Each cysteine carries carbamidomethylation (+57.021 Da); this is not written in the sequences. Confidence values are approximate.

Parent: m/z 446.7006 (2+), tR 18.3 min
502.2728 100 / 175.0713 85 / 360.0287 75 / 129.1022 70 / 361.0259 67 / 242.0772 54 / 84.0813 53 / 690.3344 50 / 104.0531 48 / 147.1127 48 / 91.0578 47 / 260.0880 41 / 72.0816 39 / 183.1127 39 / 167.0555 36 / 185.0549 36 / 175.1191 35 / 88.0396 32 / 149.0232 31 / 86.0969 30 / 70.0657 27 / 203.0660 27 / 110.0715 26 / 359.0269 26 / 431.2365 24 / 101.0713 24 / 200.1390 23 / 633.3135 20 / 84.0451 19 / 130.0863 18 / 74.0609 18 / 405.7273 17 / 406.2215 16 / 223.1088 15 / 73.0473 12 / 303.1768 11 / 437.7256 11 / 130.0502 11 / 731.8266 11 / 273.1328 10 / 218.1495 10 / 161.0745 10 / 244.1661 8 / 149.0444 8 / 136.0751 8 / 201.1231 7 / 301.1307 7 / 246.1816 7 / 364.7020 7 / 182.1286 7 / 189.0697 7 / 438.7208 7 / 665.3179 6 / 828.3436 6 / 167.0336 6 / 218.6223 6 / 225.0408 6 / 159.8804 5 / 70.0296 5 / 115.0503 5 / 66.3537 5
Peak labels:
| m/z | ion |
|---|---|
| 84.0451 | imm Q-NH3 |
| 88.0396 | a(1) |
| 101.0713 | imm Q |
| 104.0531 | imm M |
| 175.0713 | a(2) |
| 175.1191 | y(1) |
| 185.0549 | b(2)-H2O |
| 203.0660 | b(2) |
| 242.0772 | b(3)-H2O |
| 260.0880 | b(3) |
| 303.1768 | y(2) |
| 431.2365 | y(3) |
| 502.2728 | y(4) |
| 633.3135 | y(5) |
| 690.3344 | y(6) |
Assignment: DSGMAQQR (99%)
Mods: none; Mass error: -0.2 ppm; Share of listed intensity explained: 40%; Bonds covered: 6 of 7; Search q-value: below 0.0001; Organism: Homo sapiens; Precursor neutral mass: 891.387 Da

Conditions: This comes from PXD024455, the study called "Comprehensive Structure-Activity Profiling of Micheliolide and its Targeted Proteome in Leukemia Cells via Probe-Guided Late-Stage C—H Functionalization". Sample origin: Homo sapiens. The sample: strain: M9-ENL1; material: cell lysate; extract: neutravidin pull-down with biotinylated micheliolide probe. Proteins were digested with trypsin. Data were collected with HCD fragmentation on Q Exactive Plus.